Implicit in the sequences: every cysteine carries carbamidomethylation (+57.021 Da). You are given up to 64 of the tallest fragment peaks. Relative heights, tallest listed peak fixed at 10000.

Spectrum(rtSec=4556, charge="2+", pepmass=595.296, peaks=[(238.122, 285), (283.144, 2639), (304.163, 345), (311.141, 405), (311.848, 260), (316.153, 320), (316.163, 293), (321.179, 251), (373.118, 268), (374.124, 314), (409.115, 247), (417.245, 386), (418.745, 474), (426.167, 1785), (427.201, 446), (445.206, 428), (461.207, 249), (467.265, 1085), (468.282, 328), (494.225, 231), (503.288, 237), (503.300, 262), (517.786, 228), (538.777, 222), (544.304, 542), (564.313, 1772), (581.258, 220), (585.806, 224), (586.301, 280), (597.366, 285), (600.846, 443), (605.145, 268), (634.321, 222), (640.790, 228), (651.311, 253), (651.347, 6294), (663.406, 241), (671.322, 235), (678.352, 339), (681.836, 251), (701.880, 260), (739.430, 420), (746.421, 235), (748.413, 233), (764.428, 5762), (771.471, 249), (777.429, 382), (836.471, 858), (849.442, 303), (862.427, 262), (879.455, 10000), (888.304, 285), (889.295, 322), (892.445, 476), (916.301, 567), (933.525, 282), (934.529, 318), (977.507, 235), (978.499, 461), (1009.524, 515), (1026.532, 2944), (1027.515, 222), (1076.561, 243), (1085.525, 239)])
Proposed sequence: YFDLSFIER (confident, 99%)
Mods: none
Calculated monoisotopic mass: 1188.5815 Da
What each peak is: 283.14 a2 | 304.16 y2 | 311.14 b2 | 316.15 int. DLS | 417.25 y3 | 426.17 b3 | 564.31 y4 | 586.30 p-18(2+) | 634.32 y5-17 | 651.35 y5 | 746.42 y6-18 | 764.43 y6 | 862.43 y7-17 | 879.46 y7 | 1026.53 y8

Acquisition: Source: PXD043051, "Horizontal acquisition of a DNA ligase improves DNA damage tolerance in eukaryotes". Derived from Adineta vaga. Sample conditions: material: whole animal soluble protein extract. The enzyme used for digestion was trypsin. Acquisition was done on timsTOF Pro.